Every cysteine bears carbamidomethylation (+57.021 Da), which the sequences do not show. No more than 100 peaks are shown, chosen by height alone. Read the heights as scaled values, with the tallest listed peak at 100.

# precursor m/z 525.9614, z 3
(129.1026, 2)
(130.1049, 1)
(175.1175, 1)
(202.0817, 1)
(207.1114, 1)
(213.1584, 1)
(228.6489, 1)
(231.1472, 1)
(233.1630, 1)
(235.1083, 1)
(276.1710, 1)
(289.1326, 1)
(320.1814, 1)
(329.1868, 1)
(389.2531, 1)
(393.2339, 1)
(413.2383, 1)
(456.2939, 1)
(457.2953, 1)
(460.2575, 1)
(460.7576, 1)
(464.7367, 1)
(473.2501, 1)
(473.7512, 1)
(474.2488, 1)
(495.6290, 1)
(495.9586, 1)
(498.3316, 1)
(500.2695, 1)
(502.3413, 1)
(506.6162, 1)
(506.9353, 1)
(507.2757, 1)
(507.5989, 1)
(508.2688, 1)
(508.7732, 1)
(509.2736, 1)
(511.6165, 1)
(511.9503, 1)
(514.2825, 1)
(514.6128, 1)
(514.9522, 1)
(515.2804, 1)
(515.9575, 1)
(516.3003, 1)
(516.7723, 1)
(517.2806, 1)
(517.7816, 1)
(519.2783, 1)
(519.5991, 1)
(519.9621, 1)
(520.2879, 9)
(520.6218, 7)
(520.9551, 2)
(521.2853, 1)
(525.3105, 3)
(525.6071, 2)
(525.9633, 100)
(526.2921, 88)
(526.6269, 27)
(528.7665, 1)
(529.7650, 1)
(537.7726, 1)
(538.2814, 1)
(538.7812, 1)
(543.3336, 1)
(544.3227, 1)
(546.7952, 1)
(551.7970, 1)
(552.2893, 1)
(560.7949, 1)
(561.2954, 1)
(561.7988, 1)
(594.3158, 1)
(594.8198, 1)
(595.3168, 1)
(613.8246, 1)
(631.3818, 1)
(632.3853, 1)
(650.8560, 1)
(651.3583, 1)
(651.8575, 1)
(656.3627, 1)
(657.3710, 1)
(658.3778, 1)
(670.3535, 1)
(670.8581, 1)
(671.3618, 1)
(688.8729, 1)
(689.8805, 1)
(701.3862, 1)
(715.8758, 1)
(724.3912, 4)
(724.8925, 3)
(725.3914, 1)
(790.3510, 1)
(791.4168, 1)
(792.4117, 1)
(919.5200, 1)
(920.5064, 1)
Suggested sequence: KFLLECKNSPIAR [99%]
Monoisotopic mass: 1574.8603 Da
Cleavages seen: 10 of 12
Residues the ladder does not order: P10-A12
Annotation:
  175.1175 y1
  202.0817 internal NS
  228.6489 y4++
  276.1710 b2
  289.1326 internal CK
  320.1814 y6-H2O++
  329.1868 y6++
  389.2531 b3
  393.2339 y7++
  456.2939 y4
  457.2953 y4 iso1
  460.2575 b7++
  460.7576 b7++ iso1
  464.7367 y8-NH3++
  473.2501 y8++
  473.7512 y8++ iso1
  474.2488 y8++ iso2
  502.3413 b4
  508.2688 b8-H2O++
  508.7732 b8-NH3++
  509.2736 b8-NH3++ iso1
  517.2806 b8++
  517.7816 b8++ iso1
  519.9621 precursor-H2O+++
  520.2879 precursor-NH3+++
  520.6218 precursor-NH3+++ iso1
  520.9551 precursor-NH3+++ iso2
  521.2853 precursor-NH3+++ iso3
  525.9633 precursor+++
  528.7665 y9-H2O++
  537.7726 y9++
  543.3336 y5
  551.7970 b9-H2O++
  552.2893 b9-NH3++
  560.7949 b9++
  561.2954 b9++ iso1
  561.7988 b9++ iso2
  594.3158 y10++
  594.8198 y10++ iso1
  595.3168 y10++ iso2
  631.3818 b5
  632.3853 b5 iso1
  650.8560 y11++
  651.3583 y11++ iso1
  651.8575 y11++ iso2
  657.3710 y6
  658.3778 y6 iso1
  701.3862 b12++
  715.8758 y12-NH3++
  724.3912 y12++
  724.8925 y12++ iso1
  725.3914 y12++ iso2
  791.4168 b6
  919.5200 b7

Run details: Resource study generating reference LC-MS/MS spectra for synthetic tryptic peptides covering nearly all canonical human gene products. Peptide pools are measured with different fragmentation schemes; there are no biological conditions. Note that fragmentation was by HCD. These are synthetic peptides, not a digest.